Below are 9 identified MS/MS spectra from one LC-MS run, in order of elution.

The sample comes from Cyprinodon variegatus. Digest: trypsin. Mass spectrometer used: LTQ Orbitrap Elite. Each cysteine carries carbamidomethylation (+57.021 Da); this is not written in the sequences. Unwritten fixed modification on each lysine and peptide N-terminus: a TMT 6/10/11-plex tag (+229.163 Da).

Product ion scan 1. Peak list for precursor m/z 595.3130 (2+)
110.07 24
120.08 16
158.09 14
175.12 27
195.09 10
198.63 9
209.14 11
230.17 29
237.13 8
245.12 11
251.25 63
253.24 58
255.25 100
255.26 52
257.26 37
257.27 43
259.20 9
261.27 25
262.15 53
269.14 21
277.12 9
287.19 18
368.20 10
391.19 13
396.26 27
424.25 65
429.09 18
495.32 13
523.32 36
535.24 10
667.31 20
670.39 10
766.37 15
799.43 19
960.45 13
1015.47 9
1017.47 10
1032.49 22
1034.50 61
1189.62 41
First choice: GHVFEESR
Estimated probability: 0.99
Precursor error: +2.0 ppm
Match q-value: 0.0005
Explained peaks:
110.07 24 H immonium
120.08 16 F immonium
158.09 14 y_1-NH3
175.12 27 y_1
195.09 10 unassigned
198.63 9 unassigned
209.14 11 unassigned
230.17 29 tag ion
237.13 8 unassigned
245.12 11 y_2-NH3
251.25 63 unassigned
253.24 58 unassigned
255.25 100 unassigned
255.26 52 unassigned
257.26 37 unassigned
257.27 43 unassigned
259.20 9 a_1
261.27 25 unassigned
262.15 53 y_2
269.14 21 unassigned
277.12 9 unassigned
287.19 18 b_1
368.20 10 unassigned
391.19 13 y_3
396.26 27 a_2
424.25 65 b_2
429.09 18 unassigned
495.32 13 a_3
523.32 36 b_3
535.24 10 unassigned
667.31 20 y_5
670.39 10 b_4
766.37 15 y_6
799.43 19 b_5
960.45 13 unassigned
1015.47 9 unassigned
1017.47 10 unassigned
1032.49 22 unassigned
1034.50 61 unassigned
1189.62 41 prec

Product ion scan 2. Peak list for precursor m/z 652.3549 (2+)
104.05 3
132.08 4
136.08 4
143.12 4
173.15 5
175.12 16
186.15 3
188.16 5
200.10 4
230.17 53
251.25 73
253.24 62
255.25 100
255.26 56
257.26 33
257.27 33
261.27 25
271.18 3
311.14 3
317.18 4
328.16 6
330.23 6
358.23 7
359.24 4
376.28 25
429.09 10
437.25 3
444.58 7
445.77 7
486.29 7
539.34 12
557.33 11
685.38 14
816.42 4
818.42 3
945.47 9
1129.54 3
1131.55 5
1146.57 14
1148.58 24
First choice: QQAQMEAIR
Estimated probability: 0.90
Precursor error: +2.7 ppm
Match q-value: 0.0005
Protein: Chorein N-terminal domain-containing protein (A0A3Q2C9F4)
Explained peaks:
104.05 3 M immonium
132.08 4 unassigned
136.08 4 unassigned
143.12 4 unassigned
173.15 5 unassigned
175.12 16 y_1
186.15 3 unassigned
188.16 5 unassigned
200.10 4 unassigned
230.17 53 tag ion
251.25 73 unassigned
253.24 62 unassigned
255.25 100 unassigned
255.26 56 unassigned
257.26 33 unassigned
257.27 33 unassigned
261.27 25 unassigned
271.18 3 y_2-NH3
311.14 3 unassigned
317.18 4 unassigned
328.16 6 unassigned
330.23 6 a_1
358.23 7 b_1
359.24 4 y_3
376.28 25 unassigned
429.09 10 unassigned
437.25 3 unassigned
444.58 7 unassigned
445.77 7 unassigned
486.29 7 b_2
539.34 12 unassigned
557.33 11 b_3
685.38 14 b_4
816.42 4 b_5
818.42 3 y_7
945.47 9 b_6
1129.54 3 unassigned
1131.55 5 unassigned
1146.57 14 unassigned
1148.58 24 unassigned

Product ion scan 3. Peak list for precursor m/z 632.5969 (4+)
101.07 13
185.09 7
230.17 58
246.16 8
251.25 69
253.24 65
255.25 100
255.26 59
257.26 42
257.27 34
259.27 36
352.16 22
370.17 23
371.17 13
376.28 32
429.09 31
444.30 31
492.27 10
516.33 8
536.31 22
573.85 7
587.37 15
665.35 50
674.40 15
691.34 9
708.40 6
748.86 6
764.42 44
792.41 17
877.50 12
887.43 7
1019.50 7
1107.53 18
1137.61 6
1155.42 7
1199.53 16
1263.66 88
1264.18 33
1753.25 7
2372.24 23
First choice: RPIEEEEGPDDKSPNK
Estimated probability: 0.90
Precursor error: +2.0 ppm
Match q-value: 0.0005
Explained peaks:
101.07 13 unassigned
185.09 7 unassigned
230.17 58 tag ion
246.16 8 unassigned
251.25 69 unassigned
253.24 65 unassigned
255.25 100 unassigned
255.26 59 unassigned
257.26 42 unassigned
257.27 34 unassigned
259.27 36 unassigned
352.16 22 unassigned
370.17 23 unassigned
371.17 13 unassigned
376.28 32 y_1
429.09 31 unassigned
444.30 31 unassigned
492.27 10 b_6++
516.33 8 y_5++
536.31 22 unassigned
573.85 7 y_6++
587.37 15 y_3
665.35 50 unassigned
674.40 15 y_4
691.34 9 b_10++
708.40 6 y_9++
748.86 6 b_11++
764.42 44 unassigned
792.41 17 unassigned
877.50 12 unassigned
887.43 7 unassigned
1019.50 7 unassigned
1107.53 18 unassigned
1137.61 6 unassigned
1155.42 7 unassigned
1199.53 16 unassigned
1263.66 88 unassigned
1264.18 33 prec++
1753.25 7 unassigned
2372.24 23 unassigned

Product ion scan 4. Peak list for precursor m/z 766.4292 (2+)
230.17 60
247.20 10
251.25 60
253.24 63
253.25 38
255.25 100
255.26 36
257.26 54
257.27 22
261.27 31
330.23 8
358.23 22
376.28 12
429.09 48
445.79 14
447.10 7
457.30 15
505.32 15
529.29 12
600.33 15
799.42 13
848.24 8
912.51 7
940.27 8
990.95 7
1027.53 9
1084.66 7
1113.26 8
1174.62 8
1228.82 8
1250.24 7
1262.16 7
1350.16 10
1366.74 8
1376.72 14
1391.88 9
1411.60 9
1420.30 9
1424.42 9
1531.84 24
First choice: QGNAAQLDEK
Estimated probability: 0.90
Precursor error: +2.0 ppm
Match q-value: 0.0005
Explained peaks:
230.17 60 tag ion
247.20 10 unassigned
251.25 60 unassigned
253.24 63 unassigned
253.25 38 unassigned
255.25 100 unassigned
255.26 36 unassigned
257.26 54 unassigned
257.27 22 unassigned
261.27 31 unassigned
330.23 8 a_1
358.23 22 b_1
376.28 12 y_1
429.09 48 unassigned
445.79 14 unassigned
447.10 7 unassigned
457.30 15 unassigned
505.32 15 y_2
529.29 12 b_3
600.33 15 b_4
799.42 13 b_6
848.24 8 unassigned
912.51 7 b_7
940.27 8 unassigned
990.95 7 unassigned
1027.53 9 b_8
1084.66 7 unassigned
1113.26 8 unassigned
1174.62 8 y_9
1228.82 8 unassigned
1250.24 7 unassigned
1262.16 7 unassigned
1350.16 10 unassigned
1366.74 8 unassigned
1376.72 14 unassigned
1391.88 9 unassigned
1411.60 9 unassigned
1420.30 9 unassigned
1424.42 9 unassigned
1531.84 24 prec

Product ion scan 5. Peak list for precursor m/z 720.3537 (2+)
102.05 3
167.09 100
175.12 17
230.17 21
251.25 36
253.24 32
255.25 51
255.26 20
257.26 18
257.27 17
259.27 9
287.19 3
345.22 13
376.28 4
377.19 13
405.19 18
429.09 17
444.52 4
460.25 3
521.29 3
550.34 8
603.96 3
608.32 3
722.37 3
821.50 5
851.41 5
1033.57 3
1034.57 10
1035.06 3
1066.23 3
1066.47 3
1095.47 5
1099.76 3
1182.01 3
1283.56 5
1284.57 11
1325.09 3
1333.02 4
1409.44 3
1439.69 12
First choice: GSFSNEEDVAR
Estimated probability: 0.90
Precursor error: +2.6 ppm
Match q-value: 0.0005
Protein: Microsomal glutathione S-transferase 1 (A0A3Q2FFE9)
Explained peaks:
102.05 3 E immonium
167.09 100 unassigned
175.12 17 y_1
230.17 21 tag ion
251.25 36 unassigned
253.24 32 unassigned
255.25 51 unassigned
255.26 20 unassigned
257.26 18 unassigned
257.27 17 unassigned
259.27 9 unassigned
287.19 3 b_1
345.22 13 y_3
376.28 4 unassigned
377.19 13 unassigned
405.19 18 unassigned
429.09 17 unassigned
444.52 4 unassigned
460.25 3 y_4
521.29 3 b_3
550.34 8 unassigned
603.96 3 unassigned
608.32 3 b_4
722.37 3 b_5
821.50 5 unassigned
851.41 5 b_6
1033.57 3 unassigned
1034.57 10 unassigned
1035.06 3 unassigned
1066.23 3 unassigned
1066.47 3 unassigned
1095.47 5 b_8
1099.76 3 unassigned
1182.01 3 unassigned
1283.56 5 unassigned
1284.57 11 unassigned
1325.09 3 unassigned
1333.02 4 unassigned
1409.44 3 unassigned
1439.69 12 prec

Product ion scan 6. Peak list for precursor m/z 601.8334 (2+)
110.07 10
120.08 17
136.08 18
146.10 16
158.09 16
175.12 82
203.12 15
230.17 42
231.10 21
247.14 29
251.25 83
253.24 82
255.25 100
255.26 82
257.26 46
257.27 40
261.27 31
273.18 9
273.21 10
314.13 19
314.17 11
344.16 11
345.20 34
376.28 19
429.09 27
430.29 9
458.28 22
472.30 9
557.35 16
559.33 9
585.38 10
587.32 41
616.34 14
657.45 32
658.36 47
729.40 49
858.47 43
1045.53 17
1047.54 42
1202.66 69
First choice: DLEAALADR
Estimated probability: 0.99
Precursor error: +1.4 ppm
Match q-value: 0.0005
Protein: MICOS complex subunit MIC60 (A0A3Q2DCU4)
Explained peaks:
110.07 10 unassigned
120.08 17 unassigned
136.08 18 unassigned
146.10 16 unassigned
158.09 16 y_1-NH3
175.12 82 y_1
203.12 15 unassigned
230.17 42 tag ion
231.10 21 unassigned
247.14 29 unassigned
251.25 83 unassigned
253.24 82 unassigned
255.25 100 unassigned
255.26 82 unassigned
257.26 46 unassigned
257.27 40 unassigned
261.27 31 unassigned
273.18 9 unassigned
273.21 10 unassigned
314.13 19 unassigned
314.17 11 LEA internal
344.16 11 y_3-NH3
345.20 34 b_1
376.28 19 unassigned
429.09 27 unassigned
430.29 9 a_2
458.28 22 b_2
472.30 9 unassigned
557.35 16 unassigned
559.33 9 a_3
585.38 10 unassigned
587.32 41 b_3
616.34 14 y_6
657.45 32 unassigned
658.36 47 b_4
729.40 49 b_5
858.47 43 y_8
1045.53 17 unassigned
1047.54 42 unassigned
1202.66 69 prec

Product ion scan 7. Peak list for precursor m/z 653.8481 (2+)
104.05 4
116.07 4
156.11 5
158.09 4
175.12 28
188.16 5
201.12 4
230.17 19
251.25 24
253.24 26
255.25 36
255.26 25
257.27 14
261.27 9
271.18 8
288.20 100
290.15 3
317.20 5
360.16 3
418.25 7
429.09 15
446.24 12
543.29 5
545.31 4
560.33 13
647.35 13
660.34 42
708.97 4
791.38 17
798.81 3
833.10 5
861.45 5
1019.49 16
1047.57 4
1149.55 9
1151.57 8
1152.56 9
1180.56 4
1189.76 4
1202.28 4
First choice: SEVDMLDIR
Estimated probability: 0.99
Precursor error: +1.2 ppm
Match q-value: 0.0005
Explained peaks:
104.05 4 M immonium
116.07 4 unassigned
156.11 5 unassigned
158.09 4 y_1-NH3
175.12 28 y_1
188.16 5 unassigned
201.12 4 unassigned
230.17 19 tag ion
251.25 24 unassigned
253.24 26 unassigned
255.25 36 unassigned
255.26 25 unassigned
257.27 14 unassigned
261.27 9 unassigned
271.18 8 y_2-NH3
288.20 100 y_2
290.15 3 unassigned
317.20 5 b_1
360.16 3 DML internal
418.25 7 a_2
429.09 15 unassigned
446.24 12 b_2
543.29 5 unassigned
545.31 4 b_3
560.33 13 unassigned
647.35 13 y_5
660.34 42 b_4
708.97 4 unassigned
791.38 17 b_5
798.81 3 unassigned
833.10 5 unassigned
861.45 5 y_7
1019.49 16 b_7
1047.57 4 unassigned
1149.55 9 unassigned
1151.57 8 unassigned
1152.56 9 unassigned
1180.56 4 unassigned
1189.76 4 unassigned
1202.28 4 unassigned

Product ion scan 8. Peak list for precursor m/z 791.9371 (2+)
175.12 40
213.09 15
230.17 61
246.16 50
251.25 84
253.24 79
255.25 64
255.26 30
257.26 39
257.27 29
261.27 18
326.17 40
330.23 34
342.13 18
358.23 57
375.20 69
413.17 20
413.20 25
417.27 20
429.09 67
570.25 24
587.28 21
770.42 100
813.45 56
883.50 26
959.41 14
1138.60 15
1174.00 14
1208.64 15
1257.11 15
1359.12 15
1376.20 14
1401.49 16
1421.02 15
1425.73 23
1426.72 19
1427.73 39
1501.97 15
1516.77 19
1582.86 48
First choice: QSPIDIIPDEAR
Estimated probability: 0.99
Precursor error: +2.0 ppm
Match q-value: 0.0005
Protein: Carbonic anhydrase (A0A3Q2E7X8)
Explained peaks:
175.12 40 y_1
213.09 15 unassigned
230.17 61 tag ion
246.16 50 y_2
251.25 84 unassigned
253.24 79 unassigned
255.25 64 unassigned
255.26 30 unassigned
257.26 39 unassigned
257.27 29 unassigned
261.27 18 unassigned
326.17 40 PID internal
330.23 34 a_1
342.13 18 PDE internal
358.23 57 b_1
375.20 69 y_3
413.17 20 PDEA internal
413.20 25 SPID internal
417.27 20 a_2
429.09 67 unassigned
570.25 24 y_5-NH3
587.28 21 y_5
770.42 100 b_5
813.45 56 y_7
883.50 26 b_6
959.41 14 unassigned
1138.60 15 y_10
1174.00 14 unassigned
1208.64 15 unassigned
1257.11 15 unassigned
1359.12 15 unassigned
1376.20 14 unassigned
1401.49 16 unassigned
1421.02 15 unassigned
1425.73 23 unassigned
1426.72 19 unassigned
1427.73 39 unassigned
1501.97 15 unassigned
1516.77 19 unassigned
1582.86 48 prec

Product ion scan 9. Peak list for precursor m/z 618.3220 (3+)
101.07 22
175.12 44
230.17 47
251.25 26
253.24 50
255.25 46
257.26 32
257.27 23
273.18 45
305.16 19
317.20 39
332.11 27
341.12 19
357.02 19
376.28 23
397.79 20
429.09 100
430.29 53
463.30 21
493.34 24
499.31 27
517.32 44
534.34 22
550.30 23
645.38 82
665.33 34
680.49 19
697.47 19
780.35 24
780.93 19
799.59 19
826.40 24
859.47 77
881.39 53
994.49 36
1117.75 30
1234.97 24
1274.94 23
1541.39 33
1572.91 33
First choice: SLSQVDITDDEVFR
Estimated probability: 0.99
Precursor error: +1.3 ppm
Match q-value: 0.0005
Protein: D-arabinitol 2-dehydrogenase [ribulose-forming] (A0A3Q2EF93)
Explained peaks:
101.07 22 Q immonium
175.12 44 y_1
230.17 47 tag ion
251.25 26 unassigned
253.24 50 unassigned
255.25 46 unassigned
257.26 32 unassigned
257.27 23 unassigned
273.18 45 unassigned
305.16 19 y_2-NH3
317.20 39 b_1
332.11 27 TDD internal
341.12 19 unassigned
357.02 19 unassigned
376.28 23 unassigned
397.79 20 unassigned
429.09 100 unassigned
430.29 53 b_2
463.30 21 unassigned
493.34 24 unassigned
499.31 27 b_3-H2O
517.32 44 b_3
534.34 22 unassigned
550.30 23 y_4
645.38 82 b_4
665.33 34 y_5
680.49 19 unassigned
697.47 19 unassigned
780.35 24 y_6
780.93 19 unassigned
799.59 19 unassigned
826.40 24 unassigned
859.47 77 b_6
881.39 53 y_7
994.49 36 y_8
1117.75 30 unassigned
1234.97 24 unassigned
1274.94 23 unassigned
1541.39 33 unassigned
1572.91 33 unassigned